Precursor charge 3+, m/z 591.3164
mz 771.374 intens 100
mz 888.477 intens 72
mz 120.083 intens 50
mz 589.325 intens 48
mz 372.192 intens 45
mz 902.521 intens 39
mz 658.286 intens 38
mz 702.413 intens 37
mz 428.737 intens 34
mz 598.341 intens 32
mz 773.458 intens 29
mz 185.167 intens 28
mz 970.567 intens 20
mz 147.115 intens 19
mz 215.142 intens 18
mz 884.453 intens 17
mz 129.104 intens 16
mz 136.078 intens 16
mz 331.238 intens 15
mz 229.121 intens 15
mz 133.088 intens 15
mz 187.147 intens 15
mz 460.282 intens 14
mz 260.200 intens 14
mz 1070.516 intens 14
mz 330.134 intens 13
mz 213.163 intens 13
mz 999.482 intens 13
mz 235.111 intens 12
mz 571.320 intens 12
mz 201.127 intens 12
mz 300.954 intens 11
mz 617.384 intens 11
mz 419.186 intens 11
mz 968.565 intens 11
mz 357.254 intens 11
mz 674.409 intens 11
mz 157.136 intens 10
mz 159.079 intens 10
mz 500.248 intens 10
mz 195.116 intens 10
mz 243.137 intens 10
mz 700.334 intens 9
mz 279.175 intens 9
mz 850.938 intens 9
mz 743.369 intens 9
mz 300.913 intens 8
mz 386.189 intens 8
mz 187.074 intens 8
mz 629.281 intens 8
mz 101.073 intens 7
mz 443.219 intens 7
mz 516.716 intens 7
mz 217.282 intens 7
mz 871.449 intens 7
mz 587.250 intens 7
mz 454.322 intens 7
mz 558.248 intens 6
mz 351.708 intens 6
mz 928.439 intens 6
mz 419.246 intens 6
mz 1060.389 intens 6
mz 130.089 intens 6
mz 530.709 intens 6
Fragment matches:
147.115 → y1
260.200 → y2
331.238 → y3
460.282 → y4
589.325 → y5
702.413 → y6
351.708 → y6²⁺
773.458 → y7
888.477 → y8
850.938 → y15²⁺
658.286 → b6
771.374 → b7
386.189 → b7²⁺
884.453 → b8
999.482 → b9
500.248 → b9²⁺
1070.516 → b10
129.104 → y1-H2O
130.089 → y1-NH3
571.320 → y5-H2O
871.449 → y8-NH3
101.073 → a2
159.079 → int(DA-CO)
187.074 → int(DA)
201.127 → int(ID-CO)
215.142 → int(EL-CO)
229.121 → int(ID)
243.137 → int(EL)
330.134 → int(EEA)
443.219 → int(AIEE)
Putative peptide: AGN(deam)REELIDAIEEALK
Confidence: 0.90
Competing matches: none in contention
Modifications: deamidation on N3 | Theoretical neutral mass: 1770.9000 Da | Precursor mass error: +15.5 ppm | Explained intensity: 55% | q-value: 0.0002 | Protein match: D-alanine--D-alanine ligase (ddl, A0A5F0MGW6) | Position in protein: 196-211 | Protein's organism: Carnobacterium divergens | Stretches of unproven order: G2-E6

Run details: Experimental condition: material: bacterial cells; medium: meat simulation medium; time: exponential growth phase. enzyme=trypsin. Measured on Q Exactive HF-X (HCD).